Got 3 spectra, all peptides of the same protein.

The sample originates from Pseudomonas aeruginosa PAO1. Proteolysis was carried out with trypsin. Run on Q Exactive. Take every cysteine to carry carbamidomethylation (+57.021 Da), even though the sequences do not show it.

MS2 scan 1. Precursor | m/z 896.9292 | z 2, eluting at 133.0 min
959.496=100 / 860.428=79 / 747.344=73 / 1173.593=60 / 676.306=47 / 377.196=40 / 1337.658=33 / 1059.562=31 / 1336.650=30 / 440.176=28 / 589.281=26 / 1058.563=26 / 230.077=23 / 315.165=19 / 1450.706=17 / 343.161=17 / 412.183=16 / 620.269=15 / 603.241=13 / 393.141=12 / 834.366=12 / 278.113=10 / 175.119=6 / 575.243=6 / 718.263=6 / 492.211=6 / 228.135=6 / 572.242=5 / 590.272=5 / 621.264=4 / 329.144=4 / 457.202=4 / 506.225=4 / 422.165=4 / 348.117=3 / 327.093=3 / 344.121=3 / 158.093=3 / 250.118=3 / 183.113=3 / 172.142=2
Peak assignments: y1 +R (175.119) | y3 +AM (377.196) | y5 +PD (589.281) | y6 +S (676.306) | y7 +A (747.344) | y8 +I (860.428) | y9 +V (959.496) | y10 +V (1058.563) | y11 +D (1173.593) | y12 +Y (1336.650) | y13 +N (1450.706) | b3 +GGD (230.077) | b4 +L (343.161) | b5 +N (457.202) | b6 +Y (620.269) | b8 +DV (834.366) | y1-NH3 (158.093) | b5-NH3 (440.176) | b6-NH3 (603.241) | b7-NH3 (718.263) | a4 (315.165) | int. LN (228.135) | int. NY-CO (250.118) | int. NY (278.113) | int. NYD (393.141) | int. NYDV (492.211) | int. DLNY (506.225) | y10 isotope (1059.562) | y12 isotope (1337.658)
Matches:
1. GGDLNYDVVIASPDAMR 99%

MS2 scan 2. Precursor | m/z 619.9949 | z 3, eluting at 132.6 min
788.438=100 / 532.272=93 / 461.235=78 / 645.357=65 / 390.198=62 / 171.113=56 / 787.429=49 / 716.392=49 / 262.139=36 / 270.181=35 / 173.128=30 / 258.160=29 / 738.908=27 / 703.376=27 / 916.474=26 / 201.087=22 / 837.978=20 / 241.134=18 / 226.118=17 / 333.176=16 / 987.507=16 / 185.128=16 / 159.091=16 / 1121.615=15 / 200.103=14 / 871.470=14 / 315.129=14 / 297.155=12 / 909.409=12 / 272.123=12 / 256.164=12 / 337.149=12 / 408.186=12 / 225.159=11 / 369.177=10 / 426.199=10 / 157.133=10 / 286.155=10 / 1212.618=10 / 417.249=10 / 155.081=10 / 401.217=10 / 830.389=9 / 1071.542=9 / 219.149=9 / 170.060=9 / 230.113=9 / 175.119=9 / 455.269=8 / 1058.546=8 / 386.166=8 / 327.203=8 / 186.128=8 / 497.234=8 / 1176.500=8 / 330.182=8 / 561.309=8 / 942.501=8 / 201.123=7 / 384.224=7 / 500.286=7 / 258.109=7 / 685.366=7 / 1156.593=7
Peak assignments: y2 +DK (262.139) | y3 +A (333.176) | y4 +G (390.198) | y5 +A (461.235) | y6 +A (532.272) | y7 +L (645.357) | y8 +A (716.392) | y9 +A (787.429) | y10 +E (916.474) | y11 +A (987.507) | y12 +A (1058.546) | y14 +GP (1212.618) | b2 +VA (171.113) | b3 +V (270.181) | b4 +F (417.249) | b7 +TQG (703.376) | b9 +PA (871.470) | b10 +A (942.501) | b11 +E (1071.542) | b5-H2O (500.286) | b7-H2O (685.366) | int. GP (155.081) | int. AL-CO (157.133) | int. AL (185.128) | int. AAG (200.103) | int. AE (201.087) | int. GPA (226.118) | int. TQ (230.113) | int. AAL (256.164) | int. AAE (272.123) | int. GPAA (297.155) | int. AGAD (315.129) | int. AALA (327.203) | int. PAAE (369.177)
Matches:
1. VAVFTQGPAAEAALAAGADK 99%

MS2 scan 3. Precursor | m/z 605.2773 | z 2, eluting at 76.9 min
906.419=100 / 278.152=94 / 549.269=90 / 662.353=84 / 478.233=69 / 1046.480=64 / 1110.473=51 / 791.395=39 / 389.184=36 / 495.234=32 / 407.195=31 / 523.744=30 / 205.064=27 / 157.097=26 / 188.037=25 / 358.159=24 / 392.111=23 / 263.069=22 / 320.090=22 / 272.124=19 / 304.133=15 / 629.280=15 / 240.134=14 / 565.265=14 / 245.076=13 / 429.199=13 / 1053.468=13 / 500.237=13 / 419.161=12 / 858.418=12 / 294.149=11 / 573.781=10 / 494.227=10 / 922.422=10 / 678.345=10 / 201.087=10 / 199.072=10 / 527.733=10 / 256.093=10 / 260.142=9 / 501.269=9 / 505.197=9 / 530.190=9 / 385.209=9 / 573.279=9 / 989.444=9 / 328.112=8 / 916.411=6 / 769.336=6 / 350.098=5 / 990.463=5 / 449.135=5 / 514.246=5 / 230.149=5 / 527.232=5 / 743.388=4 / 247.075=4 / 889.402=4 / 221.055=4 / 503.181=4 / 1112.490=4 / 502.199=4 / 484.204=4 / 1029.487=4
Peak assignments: y2 +MK (278.152) | y3 +E (407.195) | y4 +A (478.233) | y5 +A (549.269) | y6 +L (662.353) | y7 +E (791.395) | y8 +D (906.419) | y9²⁺ +M(+15.99) (527.232) | y10 +G (1110.473) | b2 +VG (157.097) | b3 +M(+15.99) (304.133) | b4 +D (419.161) | y2-H2O (260.142) | y3-H2O (389.184) | y8-NH3 (889.402) | y9-CH4SO²⁺ (495.234) | y10-CH4SO (1046.480) | b3-CH4SO (240.134) | b5-CH4SO (484.204) | b5-H2O (530.190) | precursor-CH4SO²⁺ (573.279) | int. AE (201.087) | int. GM(+15.99) (205.064) | int. DE (245.076) | int. M(+15.99)D (263.069) | int. AAE (272.124) | int. GM(+15.99)D (320.090) | int. DEL (358.159) | int. ELAA (385.209) | int. M(+15.99)DE (392.111) | int. DELA (429.199) | int. GM(+15.99)DE (449.135) | int. M(+15.99)DEL (505.197) | precursor-CH4SO²⁺ isotope (573.781)
Matches:
1. VGM(+15.99)DELAAEMK 99%

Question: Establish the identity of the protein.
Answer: Large ribosomal subunit protein uL1 (rplA, Q9HWC6).

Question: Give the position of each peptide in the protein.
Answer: VAVFTQGPAAEAALAAGADK (75-94), VGMDELAAEMK (95-105), GGDLNYDVVIASPDAMR (106-122).

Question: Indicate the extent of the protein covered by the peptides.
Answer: The protein has 231 residues and they cover 48 of them (21%).